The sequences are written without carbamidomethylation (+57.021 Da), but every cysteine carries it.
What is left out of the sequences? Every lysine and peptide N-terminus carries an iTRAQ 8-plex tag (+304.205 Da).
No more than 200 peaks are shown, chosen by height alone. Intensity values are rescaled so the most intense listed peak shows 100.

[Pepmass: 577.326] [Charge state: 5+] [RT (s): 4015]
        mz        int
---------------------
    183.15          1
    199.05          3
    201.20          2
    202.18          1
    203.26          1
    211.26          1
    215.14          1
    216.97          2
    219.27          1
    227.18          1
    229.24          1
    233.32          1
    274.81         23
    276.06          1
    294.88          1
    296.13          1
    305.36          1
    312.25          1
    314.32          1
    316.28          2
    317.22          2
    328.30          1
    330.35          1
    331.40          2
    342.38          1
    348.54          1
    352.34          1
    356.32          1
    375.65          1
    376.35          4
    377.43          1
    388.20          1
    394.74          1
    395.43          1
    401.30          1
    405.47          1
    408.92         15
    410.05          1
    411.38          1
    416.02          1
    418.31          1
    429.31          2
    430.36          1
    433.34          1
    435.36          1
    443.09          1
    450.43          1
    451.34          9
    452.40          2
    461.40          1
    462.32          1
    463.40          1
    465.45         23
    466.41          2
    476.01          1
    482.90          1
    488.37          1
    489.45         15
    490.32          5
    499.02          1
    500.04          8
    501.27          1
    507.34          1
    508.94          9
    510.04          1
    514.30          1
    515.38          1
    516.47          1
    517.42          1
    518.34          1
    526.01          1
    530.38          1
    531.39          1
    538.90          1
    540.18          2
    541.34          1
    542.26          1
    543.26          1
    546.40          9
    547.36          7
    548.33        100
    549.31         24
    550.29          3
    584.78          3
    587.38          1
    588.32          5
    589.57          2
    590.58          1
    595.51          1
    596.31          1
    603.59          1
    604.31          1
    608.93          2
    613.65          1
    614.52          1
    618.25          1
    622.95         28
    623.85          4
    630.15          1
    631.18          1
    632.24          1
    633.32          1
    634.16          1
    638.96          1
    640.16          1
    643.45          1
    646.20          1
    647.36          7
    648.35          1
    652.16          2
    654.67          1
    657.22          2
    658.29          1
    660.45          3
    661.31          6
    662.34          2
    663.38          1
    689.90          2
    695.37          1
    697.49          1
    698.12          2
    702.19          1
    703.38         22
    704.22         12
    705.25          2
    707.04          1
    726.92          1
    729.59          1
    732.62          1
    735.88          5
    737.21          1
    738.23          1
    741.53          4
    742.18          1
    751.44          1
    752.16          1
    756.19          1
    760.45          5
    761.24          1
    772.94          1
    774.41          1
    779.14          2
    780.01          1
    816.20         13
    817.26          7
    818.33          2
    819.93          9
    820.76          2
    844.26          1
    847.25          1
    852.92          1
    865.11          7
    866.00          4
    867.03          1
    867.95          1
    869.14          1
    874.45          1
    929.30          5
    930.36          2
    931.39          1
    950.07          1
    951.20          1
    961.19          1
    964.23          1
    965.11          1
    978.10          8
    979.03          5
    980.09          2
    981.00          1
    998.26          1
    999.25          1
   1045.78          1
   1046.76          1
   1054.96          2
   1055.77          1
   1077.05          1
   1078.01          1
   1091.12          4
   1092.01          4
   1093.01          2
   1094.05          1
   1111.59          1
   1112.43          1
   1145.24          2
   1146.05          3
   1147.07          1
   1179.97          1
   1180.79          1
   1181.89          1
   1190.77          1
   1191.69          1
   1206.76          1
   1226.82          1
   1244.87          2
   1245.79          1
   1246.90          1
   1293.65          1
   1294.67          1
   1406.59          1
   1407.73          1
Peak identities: 451.34: y1; 548.33: y2; 274.81: y2(2+); 661.31: y3; 331.40: y3(2+); 819.93: y11(2+); 376.35: b1; 489.45: b2; 588.32: b3; 703.38: b4; 816.20: b5; 408.92: b5(2+); 465.45: b6(2+); 508.94: b7(2+); 1244.87: b9; 622.95: b9(2+); 735.88: b11(2+); 1054.96: b16(2+); 377.43: b1 iso1; 490.32: b2 iso1; 549.31: y2 iso1; 662.34: y3 iso1; 704.22: b4 iso1; 817.26: b5 iso1; 1245.79: b9 iso1
Possible peptides: {"ALVDILSEVPESM(+15.99)FQEILPK": "very strong, 99%"}
Formula: C117[13C]14H216N28[15N]2O39S | Theoretical neutral mass: 2881.5972 Da | Bonds covered: 13 of 19 | Protein: Myb-binding protein 1A (Mybbp1a, O35821) | Order not shown by the fragments: E8-V9, P10-E11, S12-E16

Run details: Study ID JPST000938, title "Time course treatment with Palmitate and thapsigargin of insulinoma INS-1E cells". Species: Rattus rattus. Digestion enzyme: trypsin. The measurements used LTQ Orbitrap Velos as the mass spectrometer and CID for fragmentation. The fragment scans are low resolution (about ±0.5 m/z).